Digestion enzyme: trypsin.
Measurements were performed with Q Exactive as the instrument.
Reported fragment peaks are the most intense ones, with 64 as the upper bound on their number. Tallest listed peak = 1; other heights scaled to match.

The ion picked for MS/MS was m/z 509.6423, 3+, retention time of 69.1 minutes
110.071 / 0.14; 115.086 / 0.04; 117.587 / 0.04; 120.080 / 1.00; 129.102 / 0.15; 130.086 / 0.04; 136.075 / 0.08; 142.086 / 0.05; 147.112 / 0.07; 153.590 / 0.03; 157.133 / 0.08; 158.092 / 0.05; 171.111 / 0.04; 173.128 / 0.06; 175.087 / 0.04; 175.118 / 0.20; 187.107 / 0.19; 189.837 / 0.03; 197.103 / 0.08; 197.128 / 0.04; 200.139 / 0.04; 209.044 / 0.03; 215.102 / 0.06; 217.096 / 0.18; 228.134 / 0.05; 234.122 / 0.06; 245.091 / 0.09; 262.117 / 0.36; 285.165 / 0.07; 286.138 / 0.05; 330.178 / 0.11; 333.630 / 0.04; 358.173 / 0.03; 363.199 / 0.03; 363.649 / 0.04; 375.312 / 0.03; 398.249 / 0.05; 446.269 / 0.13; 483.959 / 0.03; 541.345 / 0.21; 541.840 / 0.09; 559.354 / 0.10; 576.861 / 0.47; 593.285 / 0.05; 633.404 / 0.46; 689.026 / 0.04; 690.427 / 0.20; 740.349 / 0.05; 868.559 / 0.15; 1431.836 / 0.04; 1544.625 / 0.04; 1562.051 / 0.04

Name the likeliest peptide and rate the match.
FNIAGRPVILSLAR
Match confidence: very high, 99%
Other possibilities: -

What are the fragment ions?
imm F 120.080; y1-17 158.092; y1 175.118; internal PV 197.128; internal NI-28 200.139; internal NI 228.134; a2 234.122; b2-17 245.091; b2 262.117; internal AGR 285.165; b3-17 358.173; internal IAGR 398.249; y4 446.269; y10^2 541.345; y5 559.354; y11^2 576.861; y12^2 633.404; y13^2 690.427; y8 868.559

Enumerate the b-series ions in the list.
b2.

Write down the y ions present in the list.
y1, y4, y5, y8, y10, y11, y12 and y13.

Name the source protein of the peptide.
Glycosyl transferase family 1 domain-containing protein (NITMOv2_3507, A0A0K2GGE1), residues 162 to 175.

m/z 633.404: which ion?
m/z 633.404 is due to y12^2, that is, the last 12 residues (IAGRPVILSLAR), charge 2+.